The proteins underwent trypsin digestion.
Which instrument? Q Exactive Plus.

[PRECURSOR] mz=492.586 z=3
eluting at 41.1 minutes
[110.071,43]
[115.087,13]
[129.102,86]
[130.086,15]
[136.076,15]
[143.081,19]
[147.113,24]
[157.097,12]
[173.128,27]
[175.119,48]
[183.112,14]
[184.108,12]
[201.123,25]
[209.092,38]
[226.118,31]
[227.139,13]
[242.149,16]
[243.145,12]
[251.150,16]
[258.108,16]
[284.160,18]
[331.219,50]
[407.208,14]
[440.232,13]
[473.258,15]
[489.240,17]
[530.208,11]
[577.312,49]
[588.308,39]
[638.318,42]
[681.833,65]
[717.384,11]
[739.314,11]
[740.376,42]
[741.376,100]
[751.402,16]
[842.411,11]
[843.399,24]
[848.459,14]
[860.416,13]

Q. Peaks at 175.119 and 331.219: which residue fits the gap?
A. The observed gap, 156.100, agrees with the residue mass of arginine (R), 156.101.

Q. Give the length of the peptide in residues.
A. 13 residues long.

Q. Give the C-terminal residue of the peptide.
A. R, arginine.

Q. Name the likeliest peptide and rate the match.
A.
- ISSTLNPESTDRR, near certain, 99%

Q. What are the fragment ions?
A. 173.128 [a2], 175.119 [y1], 183.112 [b2-H2O], 201.123 [b2], 331.219 [y2], 530.208 [PESTD internal], 638.318 [y11++], 681.833 [y12++], 843.399 [y7-NH3], 860.416 [y7]

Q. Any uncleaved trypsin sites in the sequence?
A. Missed cleavage count: 1; located after R12.

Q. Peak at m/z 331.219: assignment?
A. The signal at m/z 331.219 corresponds to y2, namely the last 2 residues (RR), charge 1+.